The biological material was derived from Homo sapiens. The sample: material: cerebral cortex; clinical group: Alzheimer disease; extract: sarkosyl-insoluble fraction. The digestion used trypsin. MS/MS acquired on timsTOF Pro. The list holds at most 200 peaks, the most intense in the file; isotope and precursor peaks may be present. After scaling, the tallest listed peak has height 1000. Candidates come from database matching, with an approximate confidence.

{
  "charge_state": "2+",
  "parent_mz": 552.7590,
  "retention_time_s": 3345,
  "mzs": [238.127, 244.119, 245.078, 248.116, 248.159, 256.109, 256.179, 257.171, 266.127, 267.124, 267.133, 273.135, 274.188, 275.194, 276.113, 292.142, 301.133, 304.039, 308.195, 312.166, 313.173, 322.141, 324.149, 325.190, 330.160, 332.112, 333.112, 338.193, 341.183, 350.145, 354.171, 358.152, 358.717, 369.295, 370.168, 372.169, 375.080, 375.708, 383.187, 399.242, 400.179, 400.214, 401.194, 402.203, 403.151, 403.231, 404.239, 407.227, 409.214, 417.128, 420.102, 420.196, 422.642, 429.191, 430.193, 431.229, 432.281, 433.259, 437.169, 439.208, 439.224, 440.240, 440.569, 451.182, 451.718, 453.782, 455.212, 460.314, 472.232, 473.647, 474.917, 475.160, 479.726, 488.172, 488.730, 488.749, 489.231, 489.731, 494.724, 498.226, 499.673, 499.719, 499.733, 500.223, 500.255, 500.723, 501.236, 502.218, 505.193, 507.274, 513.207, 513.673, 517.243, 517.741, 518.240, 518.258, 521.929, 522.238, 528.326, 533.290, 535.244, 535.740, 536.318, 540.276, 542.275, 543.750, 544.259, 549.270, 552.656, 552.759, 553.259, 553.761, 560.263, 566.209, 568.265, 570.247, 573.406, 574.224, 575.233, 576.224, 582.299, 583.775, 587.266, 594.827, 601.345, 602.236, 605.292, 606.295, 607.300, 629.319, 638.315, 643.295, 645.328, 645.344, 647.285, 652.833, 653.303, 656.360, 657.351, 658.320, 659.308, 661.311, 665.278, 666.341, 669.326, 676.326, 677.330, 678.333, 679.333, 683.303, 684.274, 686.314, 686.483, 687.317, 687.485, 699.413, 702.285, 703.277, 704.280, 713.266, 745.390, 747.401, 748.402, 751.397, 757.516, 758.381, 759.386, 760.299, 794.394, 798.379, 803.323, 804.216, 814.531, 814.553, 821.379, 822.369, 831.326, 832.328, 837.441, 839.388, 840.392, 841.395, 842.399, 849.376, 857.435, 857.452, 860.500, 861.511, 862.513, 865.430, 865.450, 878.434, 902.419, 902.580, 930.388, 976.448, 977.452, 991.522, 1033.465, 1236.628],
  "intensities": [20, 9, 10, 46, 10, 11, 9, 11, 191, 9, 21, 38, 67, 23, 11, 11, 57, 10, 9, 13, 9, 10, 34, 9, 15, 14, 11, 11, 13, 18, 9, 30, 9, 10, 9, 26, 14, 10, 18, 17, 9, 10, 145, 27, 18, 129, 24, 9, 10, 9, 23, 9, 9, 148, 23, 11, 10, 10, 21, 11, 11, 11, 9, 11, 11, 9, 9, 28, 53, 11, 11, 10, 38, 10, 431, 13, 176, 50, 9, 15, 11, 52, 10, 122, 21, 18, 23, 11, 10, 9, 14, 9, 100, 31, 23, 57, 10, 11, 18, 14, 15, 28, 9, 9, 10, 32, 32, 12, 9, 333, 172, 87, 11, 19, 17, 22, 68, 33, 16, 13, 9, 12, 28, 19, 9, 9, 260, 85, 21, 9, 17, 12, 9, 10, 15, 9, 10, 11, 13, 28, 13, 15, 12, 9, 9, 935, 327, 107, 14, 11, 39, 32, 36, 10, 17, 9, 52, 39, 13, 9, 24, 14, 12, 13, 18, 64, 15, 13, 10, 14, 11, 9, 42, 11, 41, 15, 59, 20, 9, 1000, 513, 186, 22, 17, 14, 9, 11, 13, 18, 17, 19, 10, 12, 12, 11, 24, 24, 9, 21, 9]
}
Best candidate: AGHYASDEVR
Assignment confidence: confident
Theoretical neutral mass: 1103.4996 Da
Explained intensity: 77%
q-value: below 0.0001
Protein: Spectrin alpha chain, non-erythrocytic 1 (SPTAN1, Q13813)
Protein positions: 430-439
Measured neutral mass: 1103.503 Da
Assignments: {"238.127": "a3+", "245.078": "int DE", "248.116": "b3-H2O+", "256.179": "y2-H2O+", "266.127": "b3+", "273.135": "int HY-CO", "274.188": "y2+", "275.194": "y2+ isotope", "301.133": "int HY", "322.141": "int YAS", "330.160": "y6-NH3++", "332.112": "int SDE", "358.152": "int GHY", "372.169": "int HYA", "401.194": "a4+", "403.231": "y3+", "404.239": "y3+ isotope", "420.196": "y7++", "429.191": "b4+", "430.193": "b4+ isotope", "437.169": "int YASD", "472.232": "a5+", "479.726": "y8-H2O++", "488.730": "y8++", "489.231": "y8++ isotope", "489.731": "y8++ 2nd isotope", "500.223": "b5+", "500.255": "y4-H2O+", "501.236": "y4-NH3+", "517.243": "y9++", "517.741": "y9++ isotope", "518.240": "y9++ 2nd isotope", "518.258": "y4+", "543.750": "parent-H2O++", "552.759": "parent++", "553.259": "parent++ isotope", "553.761": "parent++ 2nd isotope", "587.266": "b6+", "605.292": "y5+", "606.295": "y5+ isotope", "607.300": "y5+ 2nd isotope", "658.320": "y6-H2O+", "659.308": "y6-NH3+", "676.326": "y6+", "677.330": "y6+ isotope", "678.333": "y6+ 2nd isotope", "679.333": "y6+ 3rd isotope", "684.274": "b7-H2O+", "702.285": "b7+", "821.379": "y7-H2O+", "822.369": "y7-NH3+", "831.326": "b8+", "832.328": "b8+ isotope", "839.388": "y7+", "840.392": "y7+ isotope", "841.395": "y7+ 2nd isotope", "842.399": "y7+ 3rd isotope", "930.388": "b9+", "976.448": "y8+", "977.452": "y8+ isotope", "1033.465": "y9+"}